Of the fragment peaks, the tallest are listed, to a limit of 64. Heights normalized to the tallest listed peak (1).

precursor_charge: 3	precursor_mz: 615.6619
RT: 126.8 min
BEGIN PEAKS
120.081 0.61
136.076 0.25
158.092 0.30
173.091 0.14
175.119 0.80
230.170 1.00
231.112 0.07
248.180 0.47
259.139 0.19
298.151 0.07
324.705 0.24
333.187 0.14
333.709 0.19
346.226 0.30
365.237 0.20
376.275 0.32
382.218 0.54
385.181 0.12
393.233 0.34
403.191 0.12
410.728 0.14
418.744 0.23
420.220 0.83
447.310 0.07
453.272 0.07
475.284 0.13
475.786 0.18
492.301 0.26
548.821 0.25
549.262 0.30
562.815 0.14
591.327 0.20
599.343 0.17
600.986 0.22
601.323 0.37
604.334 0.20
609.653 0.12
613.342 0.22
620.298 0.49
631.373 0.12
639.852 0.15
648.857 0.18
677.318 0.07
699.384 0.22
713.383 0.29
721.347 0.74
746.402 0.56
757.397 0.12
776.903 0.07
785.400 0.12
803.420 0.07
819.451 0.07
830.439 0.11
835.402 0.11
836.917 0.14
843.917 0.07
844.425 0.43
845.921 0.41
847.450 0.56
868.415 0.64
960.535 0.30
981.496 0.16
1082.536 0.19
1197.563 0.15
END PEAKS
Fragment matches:
175.12 y1 +R
333.19 y3 +GT
420.22 y4 +S
549.26 y5 +E
620.30 y6 +A
721.35 y7 +T
868.42 y8 +F
981.50 y9 +L
1082.54 y10 +T
1197.56 y11 +D
393.23 b1 +[+229.1629]-Y
492.30 b2 +V
324.71 b3^2 +R
382.22 b4^2 +D
562.82 b7^2 +TLF
613.34 b8^2 +T
648.86 b9^2 +A
713.38 b10^2 +E
158.09 y1-NH3
259.14 y2-NH3
403.19 y4-NH3
631.37 b3-NH3
746.40 b4-NH3
847.45 b5-NH3
960.54 b6-NH3
604.33 b8-H2O^2
639.85 b9-H2O^2
365.24 a1
609.65 precursor-H2O^3
173.09 int(TA)
120.08 imm. F
136.08 imm. Y
230.17 cleaved tag
Likeliest peptide: [+229.1629]-YVRDTLFTAESGTR
Confidence in the match: 0.99
Mods: a TMT 6/10/11-plex tag on the N-terminus
Calculated monoisotopic mass: 1843.9631 Da
Mass error: +0.4 ppm
Intensity explained: 67%
Source protein: Collagen alpha-1(XIV) chain (COL14A1, Q05707)
Neutral mass: 1843.964 Da
Stretches of unproven order: G12-T13

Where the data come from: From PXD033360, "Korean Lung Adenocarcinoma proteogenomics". The analysed material came from Homo sapiens. Experimental condition: material: lung tissue; clinical group: never-smoker lung adenocarcinoma without EGFR or ALK alteration; extract: tryptic peptides, high-pH reversed-phase fraction, global proteome; fraction: 21. Proteolysis was carried out with trypsin. Instrument = Q Exactive; fragmentation = HCD.